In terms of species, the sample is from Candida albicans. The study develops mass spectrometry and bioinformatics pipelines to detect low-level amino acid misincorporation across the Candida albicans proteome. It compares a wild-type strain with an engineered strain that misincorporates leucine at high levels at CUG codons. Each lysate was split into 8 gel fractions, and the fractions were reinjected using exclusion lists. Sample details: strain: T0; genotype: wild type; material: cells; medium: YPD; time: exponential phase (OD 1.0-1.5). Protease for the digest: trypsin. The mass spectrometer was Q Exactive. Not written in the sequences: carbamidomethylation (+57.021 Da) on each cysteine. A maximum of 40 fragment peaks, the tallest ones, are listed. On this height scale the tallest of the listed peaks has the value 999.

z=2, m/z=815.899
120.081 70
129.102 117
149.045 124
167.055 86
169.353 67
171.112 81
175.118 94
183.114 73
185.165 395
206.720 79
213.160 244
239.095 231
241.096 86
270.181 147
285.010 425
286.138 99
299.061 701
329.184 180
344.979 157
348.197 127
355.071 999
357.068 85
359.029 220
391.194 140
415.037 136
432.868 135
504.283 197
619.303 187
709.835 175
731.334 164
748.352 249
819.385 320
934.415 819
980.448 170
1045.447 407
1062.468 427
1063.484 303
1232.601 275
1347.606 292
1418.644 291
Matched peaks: y1+ +R (175.12) | y3+ +SE (391.19) | y4+ +L (504.28) | y5+ +D (619.30) | y6+ +E (748.35) | y7+ +A (819.39) | y8+ +D (934.42) | y9+ +Q (1062.47) | y12+ +DGI (1347.61) | y13+ +A (1418.64) | y13++ (709.84) | b2+ +VL (213.16) | y6-NH3+ (731.33) | y9-NH3+ (1045.45) | a2+ (185.17) | internal GI (171.11) | internal DGI (286.14)
Interpretation: VLADGIQDAEDLSER
Confidence: almost certain, 99%
Mods: none; Formula: C67H111N19O28; Matched intensity: 48%; Taxon: Candida albicans; Precursor neutral mass: 1629.783 Da; Residues the ladder does not order: V1-L2, D4-I6, S13-E14